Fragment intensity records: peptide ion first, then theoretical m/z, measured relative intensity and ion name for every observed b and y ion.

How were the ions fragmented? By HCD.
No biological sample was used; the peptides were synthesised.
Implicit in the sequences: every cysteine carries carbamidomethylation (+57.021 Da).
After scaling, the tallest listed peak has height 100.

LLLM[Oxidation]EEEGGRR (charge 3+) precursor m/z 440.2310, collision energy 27
[175.119,2] y1,
[223.135,1] y4 2+,
[227.175,13] b2,
[287.656,2] y5 2+,
[352.178,3] y6 2+,
[416.699,9] y7 2+,
[490.217,25] y8 2+,
[546.759,100] y9 2+,
[603.301,32] y10 2+

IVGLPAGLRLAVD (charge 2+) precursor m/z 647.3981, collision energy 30
[213.160,27] b2,
[233.113,2] y2,
[270.181,78] b3,
[383.265,9] b4,
[456.269,23] y9 2+,
[512.811,1] y10 2+,
[573.336,1] y5,
[743.441,5] y7,
[814.478,4] y8,
[911.531,100] y9,
[1061.683,1] b11,
[1081.636,19] y11,
[1180.705,1] y12

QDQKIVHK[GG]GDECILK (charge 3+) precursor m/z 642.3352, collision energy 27
[147.113,100] y1,
[244.093,38] b2,
[260.197,34] y2,
[425.233,28] b7 2+,
[538.774,37] y8 2+,
[607.303,88] y9 2+,
[656.838,52] y10 2+,
[713.380,46] y11 2+,
[776.862,30] b12 2+,
[777.427,53] y12 2+,
[834.403,97] y7,
[841.456,60] y13 2+,
[889.946,23] b14 2+,
[898.970,36] y14 2+,
[1076.541,48] y8

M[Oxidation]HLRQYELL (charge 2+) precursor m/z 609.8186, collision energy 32
[132.102,11] y1,
[245.186,15] y2,
[285.102,16] b2,
[341.676,15] b5 2+,
[398.186,7] b3,
[423.208,24] b6 2+,
[487.729,100] b7 2+,
[536.301,5] y8 2+,
[544.271,17] b8 2+,
[554.287,5] b4,
[682.345,9] b5,
[821.452,13] y6,
[845.409,10] b6,
[934.536,20] y7,
[974.451,48] b7,
[1071.595,5] y8,
[1087.535,6] b8

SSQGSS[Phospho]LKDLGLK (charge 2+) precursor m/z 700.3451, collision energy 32
[147.113,78] y1,
[260.197,22] y2,
[303.130,9] b3,
[317.218,38] y3,
[360.151,27] b4,
[430.302,100] y4,
[545.329,38] y5,
[549.284,23] y10 2+,
[656.829,14] y12 2+,
[673.424,40] y6,
[786.508,27] y7,
[1083.472,8] b10,
[1097.560,30] y10

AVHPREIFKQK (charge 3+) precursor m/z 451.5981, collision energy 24
[147.113,4] y1,
[171.113,10] b2,
[275.171,2] y2,
[308.172,21] b3,
[345.688,1] b6 2+,
[402.230,3] b7 2+,
[523.311,87] y8 2+,
[539.811,4] b9 2+,
[550.335,2] y4,
[591.841,100] y9 2+,
[603.841,6] b10 2+,
[641.375,4] y10 2+

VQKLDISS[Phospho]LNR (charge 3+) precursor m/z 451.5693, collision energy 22
[175.119,14] y1,
[228.134,35] b2,
[289.162,19] y2,
[292.674,18] b5 2+,
[328.642,18] y5 2+,
[349.216,20] b6 2+,
[392.732,6] b7 2+,
[402.246,16] y3,
[563.287,100] y9 2+,
[569.244,25] y4,
[584.340,40] b5,
[627.316,60] y10 2+,
[656.276,27] y5,
[697.424,17] b6,
[769.360,8] y6,
[997.471,9] y8

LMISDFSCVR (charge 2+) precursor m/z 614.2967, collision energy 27
[175.119,4] y1,
[245.132,70] b2,
[358.216,6] b3,
[434.218,4] y3,
[445.248,2] b4,
[492.234,12] y8 2+,
[521.250,12] y4,
[557.755,3] y9 2+,
[560.275,2] b5,
[668.318,22] y5,
[783.345,29] y6,
[870.377,100] y7,
[983.461,96] y8,
[1114.502,9] y9